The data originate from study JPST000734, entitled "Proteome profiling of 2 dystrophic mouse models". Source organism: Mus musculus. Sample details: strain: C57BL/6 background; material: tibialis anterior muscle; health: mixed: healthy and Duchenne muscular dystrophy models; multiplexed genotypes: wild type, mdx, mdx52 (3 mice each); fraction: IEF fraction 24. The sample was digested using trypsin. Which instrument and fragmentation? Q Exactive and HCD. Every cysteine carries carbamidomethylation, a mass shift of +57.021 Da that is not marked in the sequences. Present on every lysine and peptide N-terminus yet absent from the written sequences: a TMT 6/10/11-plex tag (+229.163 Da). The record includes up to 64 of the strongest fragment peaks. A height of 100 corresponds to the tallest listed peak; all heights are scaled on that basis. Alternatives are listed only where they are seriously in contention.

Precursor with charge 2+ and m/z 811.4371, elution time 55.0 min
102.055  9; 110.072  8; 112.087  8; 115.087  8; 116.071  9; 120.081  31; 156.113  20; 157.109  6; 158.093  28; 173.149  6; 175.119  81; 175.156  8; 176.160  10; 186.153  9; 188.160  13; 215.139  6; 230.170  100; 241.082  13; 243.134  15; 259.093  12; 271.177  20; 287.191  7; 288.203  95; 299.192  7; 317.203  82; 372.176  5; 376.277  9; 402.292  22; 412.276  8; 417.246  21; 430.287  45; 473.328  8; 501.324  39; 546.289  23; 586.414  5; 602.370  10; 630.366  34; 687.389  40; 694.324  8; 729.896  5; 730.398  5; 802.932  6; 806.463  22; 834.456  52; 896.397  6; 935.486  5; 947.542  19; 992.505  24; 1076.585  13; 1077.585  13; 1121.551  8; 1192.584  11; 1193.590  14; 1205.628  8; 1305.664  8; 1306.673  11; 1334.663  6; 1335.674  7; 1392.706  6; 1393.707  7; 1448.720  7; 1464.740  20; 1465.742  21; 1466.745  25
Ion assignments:
* 175.119 = y1 +R
* 288.203 = y2 +L
* 417.246 = y3 +E
* 546.289 = y4 +E
* 935.486 = y7 +FLE
* 992.505 = y8 +G
* 1121.551 = y9 +E
* 1192.584 = y10 +A
* 1305.664 = y11 +L
* 317.203 = b1 +S
* 430.287 = b2 +L
* 501.324 = b3 +A
* 630.366 = b4 +E
* 687.389 = b5 +G
* 834.456 = b6 +F
* 947.542 = b7 +L
* 1076.585 = b8 +E
* 1205.628 = b9 +E
* 1334.663 = b10 +E
* 157.109 = y1-18
* 158.093 = y1-17
* 271.177 = y2-17
* 412.276 = b2-18
* 402.292 = a2
* 473.328 = a3
* 602.370 = a4
* 806.463 = a6
* 1306.673 = a10
* 215.139 = int LE-28
* 241.082 = int EE-18
* 243.134 = int LE
* 259.093 = int EE
* 372.176 = int LEE
* 102.055 = imm E
* 112.087 = imm R-17
* 120.081 = imm F
* 230.170 = intact tag
* 1077.585 = b8 13C
* 1193.590 = y10 13C
* 1335.674 = b10 13C
Candidate: SLAEGFLEEELR, 99%
Elemental formula: C69[13C]4H117N16[15N]O24
Mass error: +2.1 ppm
Bond coverage: 11 of 11